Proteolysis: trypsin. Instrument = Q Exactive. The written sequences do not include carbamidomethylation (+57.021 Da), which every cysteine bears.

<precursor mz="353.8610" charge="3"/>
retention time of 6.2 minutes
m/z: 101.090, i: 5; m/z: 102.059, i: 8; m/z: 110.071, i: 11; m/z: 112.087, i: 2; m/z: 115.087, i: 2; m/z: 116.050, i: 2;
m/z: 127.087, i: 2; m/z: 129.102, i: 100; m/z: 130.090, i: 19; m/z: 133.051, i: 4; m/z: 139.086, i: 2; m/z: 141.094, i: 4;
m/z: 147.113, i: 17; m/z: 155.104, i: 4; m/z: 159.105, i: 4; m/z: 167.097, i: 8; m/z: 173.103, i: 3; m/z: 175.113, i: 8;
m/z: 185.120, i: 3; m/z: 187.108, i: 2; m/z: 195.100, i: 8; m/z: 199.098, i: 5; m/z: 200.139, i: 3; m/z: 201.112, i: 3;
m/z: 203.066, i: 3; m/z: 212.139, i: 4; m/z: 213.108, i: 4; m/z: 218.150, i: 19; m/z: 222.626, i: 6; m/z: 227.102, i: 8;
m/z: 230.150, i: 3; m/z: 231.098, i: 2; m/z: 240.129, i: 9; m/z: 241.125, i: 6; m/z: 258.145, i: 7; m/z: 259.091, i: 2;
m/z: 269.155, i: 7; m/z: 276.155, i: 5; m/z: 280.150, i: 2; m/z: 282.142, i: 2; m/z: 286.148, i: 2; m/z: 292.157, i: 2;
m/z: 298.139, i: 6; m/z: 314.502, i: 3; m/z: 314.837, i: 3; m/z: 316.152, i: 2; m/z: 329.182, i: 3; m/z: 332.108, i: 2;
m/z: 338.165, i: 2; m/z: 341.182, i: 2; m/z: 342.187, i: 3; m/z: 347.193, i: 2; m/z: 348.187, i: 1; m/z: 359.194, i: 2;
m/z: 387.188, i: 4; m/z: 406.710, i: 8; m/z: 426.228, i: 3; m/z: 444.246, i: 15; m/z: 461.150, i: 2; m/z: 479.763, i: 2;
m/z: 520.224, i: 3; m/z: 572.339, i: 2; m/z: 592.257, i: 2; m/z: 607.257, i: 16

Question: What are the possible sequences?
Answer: TKEEKPEAK (0.99)

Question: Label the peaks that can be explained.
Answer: 129.10 [y1-H2O], 147.11 [y1], 200.14 [y2-H2O], 212.14 [b2-H2O], 218.15 [y2], 222.63 [y4++], 230.15 [b2], 298.14 [int(PEA)], 329.18 [y3-H2O], 341.18 [b3-H2O], 342.19 [y6-H2O++], 347.19 [y3], 348.19 [p-NH3+++], 359.19 [b3], 387.19 [int(KEE)], 406.71 [y7-H2O++], 444.25 [y4], 479.76 [y8++], 572.34 [y5]

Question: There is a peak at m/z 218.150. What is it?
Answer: m/z: 218.150 | Ion: y2 | Description: the last 2 residues (AK), charge 1+

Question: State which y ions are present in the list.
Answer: y1, y2, y3, y4, y5 and y8.

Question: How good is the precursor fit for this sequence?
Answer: A theoretical m/z of 353.8609 puts the error at +0.4 ppm.

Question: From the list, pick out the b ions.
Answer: b2 and b3.